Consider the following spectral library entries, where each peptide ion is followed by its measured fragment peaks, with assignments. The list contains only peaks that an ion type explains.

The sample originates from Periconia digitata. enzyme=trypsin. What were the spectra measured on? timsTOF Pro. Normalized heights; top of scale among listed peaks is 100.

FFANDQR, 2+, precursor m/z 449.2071
267.144 / 6 <a2>
286.150 / 2 <y2-NH3>
295.144 / 3 <b2>
301.111 / 1 <int(AND)>
303.173 / 8 <y2>
418.200 / 3 <y3>
515.215 / 3 <y4-NH3>
532.242 / 19 <y4>
586.253 / 6 <y5-NH3>
603.278 / 100 <y5>
733.322 / 3 <y6-NH3>
750.346 / 54 <y6>
897.406 / 3 <precursor>
Estimated confidence: 99%